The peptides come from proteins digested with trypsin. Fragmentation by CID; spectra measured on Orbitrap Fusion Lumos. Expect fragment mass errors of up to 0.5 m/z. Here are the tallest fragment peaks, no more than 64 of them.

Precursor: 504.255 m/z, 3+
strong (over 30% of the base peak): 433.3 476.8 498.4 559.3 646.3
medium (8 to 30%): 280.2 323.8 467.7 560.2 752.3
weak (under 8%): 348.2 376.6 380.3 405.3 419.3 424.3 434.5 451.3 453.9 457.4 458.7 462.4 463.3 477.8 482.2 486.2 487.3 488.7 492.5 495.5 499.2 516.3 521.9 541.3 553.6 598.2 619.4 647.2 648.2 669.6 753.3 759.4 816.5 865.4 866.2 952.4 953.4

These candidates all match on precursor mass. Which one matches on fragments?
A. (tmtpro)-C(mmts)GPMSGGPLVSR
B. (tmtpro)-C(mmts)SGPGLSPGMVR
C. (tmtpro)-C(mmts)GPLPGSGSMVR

(tmtpro)-C(mmts)SGPGLSPGMVR, choice B. The b and y ions that match come to 1 for A, 17 for B and 3 for C.

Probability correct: 99%
Fragment assignments: b7²⁺ 476.8, y5 559.3, parent-H2O³⁺ 498.4, b6²⁺ 433.3, y6 646.3, y5²⁺ 280.2, b7-H2O²⁺ 467.7, y5 13C 560.2, y6²⁺ 323.8, b5 752.3, y6 13C 647.2, y9²⁺ 457.4, b7 952.4, b3 598.2, b5²⁺ 376.6, b6 865.4, y10²⁺ 486.2, b5 13C 753.3, b6 13C 866.2